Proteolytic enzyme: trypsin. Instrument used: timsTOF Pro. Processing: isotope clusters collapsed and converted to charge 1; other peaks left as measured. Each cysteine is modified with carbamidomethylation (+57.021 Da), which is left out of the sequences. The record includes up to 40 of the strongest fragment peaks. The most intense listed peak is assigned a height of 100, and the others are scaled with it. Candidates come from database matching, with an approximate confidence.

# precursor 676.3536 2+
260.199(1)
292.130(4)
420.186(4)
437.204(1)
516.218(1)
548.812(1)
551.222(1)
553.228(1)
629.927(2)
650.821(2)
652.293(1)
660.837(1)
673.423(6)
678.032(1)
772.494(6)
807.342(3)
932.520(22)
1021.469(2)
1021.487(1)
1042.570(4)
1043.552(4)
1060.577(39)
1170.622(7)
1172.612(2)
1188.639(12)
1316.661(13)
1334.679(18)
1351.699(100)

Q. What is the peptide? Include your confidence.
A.
- YQQCVQK[hydroxyisobutyryl]AIK	very likely, 90%

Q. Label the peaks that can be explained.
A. 260.199 is y2; 292.130 is b2; 420.186 is b3; 516.218 is QQCV internal; 673.423 is y5; 772.494 is y6; 807.342 is b6; 932.520 is y7; 1021.469 is b7; 1043.552 is y8-NH3; 1060.577 is y8; 1188.639 is y9; 1351.699 is parent

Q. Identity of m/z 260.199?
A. m/z 260.199 is assigned as y2, that is, the last 2 residues (IK), charge 1+.

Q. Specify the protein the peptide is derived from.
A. TP53-regulated inhibitor of apoptosis 1 (Triap1, Q9D8Z2), residues 44 to 53.

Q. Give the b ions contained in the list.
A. b2, b3, b6 and b7.